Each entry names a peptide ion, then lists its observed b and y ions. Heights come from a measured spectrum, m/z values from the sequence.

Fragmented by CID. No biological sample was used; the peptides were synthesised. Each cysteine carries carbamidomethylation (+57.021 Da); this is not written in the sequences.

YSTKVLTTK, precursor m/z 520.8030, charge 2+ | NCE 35
147.1128 1 y1
240.6263 2 b4++
248.1605 15 y2
251.1026 24 b2
290.1605 1 b5++
345.2314 8 y6++
349.2082 36 y3
352.1503 2 b3
395.7553 82 y7++
397.2263 6 b7++
439.2713 81 y8++
447.7502 5 b8++
462.2922 52 y4
480.2453 19 b4
561.3607 100 y5
579.3137 19 b5
689.4556 44 y6
692.3978 20 b6
790.5033 89 y7
793.4454 18 b7
877.5353 26 y8
894.4931 21 b8

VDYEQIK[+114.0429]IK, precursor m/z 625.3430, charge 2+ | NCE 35
215.1026 6 b2
260.1969 21 y2
372.2423 4 y5++
378.1660 9 b3
436.7636 3 y6++
495.7482 2 b7++
502.3347 83 y3
507.2086 15 b4
518.2953 100 y7++
552.2902 4 b8++
575.8088 34 y8++
615.4188 50 y4
635.2672 11 b5
743.4774 56 y5
748.3512 36 b6
872.5200 33 y6
990.4891 29 b7
1035.5834 24 y7
1103.5731 24 b8
1150.6102 3 y8

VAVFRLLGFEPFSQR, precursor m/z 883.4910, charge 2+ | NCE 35
270.1812 1 b3
303.1775 1 y2
390.2096 3 y3
400.2631 2 b7++
537.2780 2 y4
573.3508 10 b5
634.3307 94 y5
675.3699 2 y11++
686.4348 5 b6
688.8899 18 b12++
748.9041 8 y12++
763.3734 7 y6
796.4352 1 b14++
798.4383 7 y13++
799.5189 16 b7
833.9568 2 y14++
856.5403 8 b8
910.4418 9 y7
967.4632 42 y8
1003.6088 14 b9
1080.5472 23 y9
1132.6514 100 b10
1193.6313 27 y10
1349.7324 3 y11
1376.7725 8 b12
1463.8046 4 b13
1591.8632 11 b14

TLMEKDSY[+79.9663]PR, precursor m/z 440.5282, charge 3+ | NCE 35
215.1390 9 b2
272.1717 1 y2
423.1813 3 y6++
487.7026 3 y7++
553.2228 100 y8++
609.7649 3 y9++

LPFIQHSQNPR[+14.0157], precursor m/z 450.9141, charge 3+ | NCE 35
211.1441 6 b2
286.1874 2 y2
308.1641 2 y5++
358.2125 4 b3
368.7107 2 b6++
376.6935 4 y6++
400.2303 4 y3
412.2267 4 b7++
440.7228 8 y7++
497.2649 14 y8++
528.2889 4 y4
570.7991 100 y9++
615.3209 4 y5
619.3254 71 y10++

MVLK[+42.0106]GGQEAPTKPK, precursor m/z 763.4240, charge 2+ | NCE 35
231.1162 5 b2
244.1656 13 y2
344.2002 4 b3
372.2605 5 y3
443.2286 3 b8++
473.3082 4 y4
506.7747 2 y10++
514.3058 10 b4
527.2735 2 b10++
570.3610 54 y5
571.3272 10 b5
577.7974 1 b11++
591.8275 29 y11++
628.3487 3 b6
641.3981 30 y6
648.3695 70 y12++
697.9037 7 y13++
756.4073 2 b7
770.4407 4 y7
885.4499 17 b8
898.4993 4 y8
955.5208 20 y9
956.4870 38 b9
1012.5422 100 y10
1053.5398 2 b10
1154.5874 6 b11
1182.6477 24 y11
1282.6824 18 b12
1295.7318 13 y12
1379.7351 1 b13

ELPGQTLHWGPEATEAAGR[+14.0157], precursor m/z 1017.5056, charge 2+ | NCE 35
388.2303 3 y4
517.2729 1 y5
608.8091 3 b11++
618.3206 1 y6
626.3144 1 b6
648.3100 3 y12++
689.3577 6 y7
704.8521 2 y13++
739.3985 3 b7
755.3759 2 y14++
819.4052 1 y15++
847.9159 4 y16++
859.4127 6 b16++
876.4574 10 b8
896.4423 100 y17++
915.4531 12 y9
952.9843 7 y18++
972.4745 53 y10
1062.5367 17 b9
1119.5582 5 b10
1158.5538 35 y11
1295.6127 25 y12
1345.6536 2 b12
1408.6968 5 y13
1416.6907 1 b13
1509.7445 3 y14
1694.8245 1 y16

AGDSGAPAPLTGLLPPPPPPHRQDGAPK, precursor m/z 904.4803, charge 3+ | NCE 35
372.2242 1 y4
459.1834 6 b6
600.3176 2 y11++
627.2733 2 b8
648.8440 5 y12++
697.3704 3 y13++
745.8968 32 y14++
802.4388 3 y15++
837.4101 2 b10
858.9808 1 y16++
887.4916 5 y17++
938.0154 1 y18++
938.4578 4 b11
1005.5225 1 y9
1043.0839 17 y20++
1078.6024 2 y21++
1108.5634 1 b13
1127.1288 100 y22++
1162.6473 5 y23++
1170.6084 2 b24++
1191.1581 6 y24++
1221.6473 7 b14
1234.6741 3 y25++
1490.7863 2 y14